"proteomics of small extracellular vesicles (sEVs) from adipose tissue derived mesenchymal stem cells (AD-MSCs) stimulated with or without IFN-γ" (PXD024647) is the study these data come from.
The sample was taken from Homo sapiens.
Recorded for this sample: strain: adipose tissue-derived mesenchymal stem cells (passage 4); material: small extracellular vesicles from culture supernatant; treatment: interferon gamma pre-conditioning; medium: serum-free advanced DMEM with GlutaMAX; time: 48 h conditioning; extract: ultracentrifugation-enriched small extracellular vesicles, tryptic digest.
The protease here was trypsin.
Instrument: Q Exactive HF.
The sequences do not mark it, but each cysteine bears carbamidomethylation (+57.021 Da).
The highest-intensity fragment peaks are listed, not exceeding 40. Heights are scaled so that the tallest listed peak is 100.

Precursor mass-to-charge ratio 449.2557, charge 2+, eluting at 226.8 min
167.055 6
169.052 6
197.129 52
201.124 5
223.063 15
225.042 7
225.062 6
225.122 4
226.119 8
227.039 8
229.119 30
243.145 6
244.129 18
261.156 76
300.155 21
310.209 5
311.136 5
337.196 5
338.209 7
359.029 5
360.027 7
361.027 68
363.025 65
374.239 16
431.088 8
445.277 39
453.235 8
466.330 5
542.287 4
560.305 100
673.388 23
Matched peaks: 560.305 [y5]; 261.156 [y2]; 197.129 [a2]; 445.277 [y4]; 229.119 [internal ID]; 673.388 [y6]; 300.155 [internal IDA]; 244.129 [y2-NH3]; 374.239 [y3]; 453.235 [b4]; 338.209 [b3]; 243.145 [y2-H2O]; 201.124 [internal ID-CO]; 337.196 [y6++]; 310.209 [a3]; 225.122 [b2]; 542.287 [y5-H2O]
Sequence: [Gln->pyro-Glu]-QIIDAINK
ID confidence: 0.99
PTMs: cyclisation to pyroglutamate on the N-terminus
Monoisotopic mass: 896.4967 Da
Precursor error: +0.1 ppm
Share of listed intensity explained: 66%
Backbone bonds with an ion: 5 of 7
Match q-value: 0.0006
Protein match: Collagen alpha-3(VI) chain (COL6A3, P12111)
Stretches of unproven order: Q1-I2, N7-K8